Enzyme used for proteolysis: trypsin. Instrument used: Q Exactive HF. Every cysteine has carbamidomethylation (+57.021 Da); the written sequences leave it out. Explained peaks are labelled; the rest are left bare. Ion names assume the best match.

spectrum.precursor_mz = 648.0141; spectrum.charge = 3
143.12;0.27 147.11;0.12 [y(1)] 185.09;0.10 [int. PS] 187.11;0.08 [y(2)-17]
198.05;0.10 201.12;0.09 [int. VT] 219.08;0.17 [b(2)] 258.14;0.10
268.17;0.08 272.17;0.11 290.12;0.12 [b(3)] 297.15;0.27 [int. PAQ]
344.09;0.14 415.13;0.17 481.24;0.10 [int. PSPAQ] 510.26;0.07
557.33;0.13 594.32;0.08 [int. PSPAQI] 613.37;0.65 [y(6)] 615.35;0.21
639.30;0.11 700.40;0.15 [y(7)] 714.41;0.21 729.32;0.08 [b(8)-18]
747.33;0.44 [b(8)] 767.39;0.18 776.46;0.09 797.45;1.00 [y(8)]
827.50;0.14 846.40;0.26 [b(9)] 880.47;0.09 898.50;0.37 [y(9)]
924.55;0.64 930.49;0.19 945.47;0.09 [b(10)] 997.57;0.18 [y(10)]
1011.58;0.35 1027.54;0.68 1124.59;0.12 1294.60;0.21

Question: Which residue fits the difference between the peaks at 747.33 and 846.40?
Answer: The peaks are 99.07 apart, matching valine (V) with residue mass 99.07.

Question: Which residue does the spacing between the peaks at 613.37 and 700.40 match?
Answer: With a residue mass of 87.03, serine (S) matches the gap of 87.03.

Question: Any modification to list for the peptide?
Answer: Yes: oxidation on M1.

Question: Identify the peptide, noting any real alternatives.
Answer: M[Oxidation]AALESAGVVVTPSPAQIGK
Estimated confidence: almost certain
Further peaks fit a co-eluting peptide: VSVSPIVTIEPR (2+), giving y(2) (272.17); y(5) (615.35); y(6) (714.41); y(7) (827.50); y(8) (924.55); y(9) (1011.58)